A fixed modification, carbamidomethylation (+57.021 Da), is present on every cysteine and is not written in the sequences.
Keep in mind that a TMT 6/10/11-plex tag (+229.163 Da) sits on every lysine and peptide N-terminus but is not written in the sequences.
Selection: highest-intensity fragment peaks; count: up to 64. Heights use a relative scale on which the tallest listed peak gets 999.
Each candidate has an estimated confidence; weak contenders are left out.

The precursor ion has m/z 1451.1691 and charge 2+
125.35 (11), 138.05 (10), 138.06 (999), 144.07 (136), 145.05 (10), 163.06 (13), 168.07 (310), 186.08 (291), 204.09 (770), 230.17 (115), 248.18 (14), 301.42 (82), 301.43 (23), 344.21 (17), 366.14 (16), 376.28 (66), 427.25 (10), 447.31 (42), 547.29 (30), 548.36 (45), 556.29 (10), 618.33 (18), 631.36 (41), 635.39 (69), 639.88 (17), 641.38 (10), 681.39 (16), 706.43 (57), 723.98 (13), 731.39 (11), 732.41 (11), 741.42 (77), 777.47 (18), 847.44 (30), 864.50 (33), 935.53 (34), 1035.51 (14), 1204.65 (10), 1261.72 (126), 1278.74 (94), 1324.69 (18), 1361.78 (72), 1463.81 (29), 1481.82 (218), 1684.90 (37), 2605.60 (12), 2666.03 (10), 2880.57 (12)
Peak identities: {"376.28": "y1 +K", "447.31": "y2 +A", "548.36": "y3 +T", "635.39": "y4 +S", "706.43": "y5 +A", "777.47": "y6 +A", "864.50": "y7 +S", "935.53": "y8 +A", "344.21": "b1 +N", "731.39": "b6", "556.29": "b4-NH3", "138.06": "ox HexNAc fragment", "144.07": "ox HexNAc fragment", "168.07": "ox HexNAc-2H2O", "186.08": "ox HexNAc-H2O", "204.09": "ox HexNAc", "366.14": "ox HexHexNAc", "639.88": "Y0++", "741.42": "Y1++", "1278.74": "Y0", "1481.82": "Y1", "1684.90": "Y2", "230.17": "tag ion"}
Candidates:
#1 N(HexNAc4Hex5)ASAASTAK 90%
Modified residues: an N-glycan of composition HexNAc4Hex5 on N1
Chemical formula: C110[13C]8H199N17[15N]2O63
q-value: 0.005
Measured neutral mass: 2900.324 Da

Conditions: The sample originates from Mus musculus. Conditions of this sample: run type: fraction series; material: hippocampus; time: 12 months of age; extract: RIPA-insoluble fraction (8 M urea, 2% SDS); tmt mix: wild type and N40K transgenic; fraction: 34. The sample was digested using trypsin. Instrument: Q Exactive HF (fragmentation by HCD).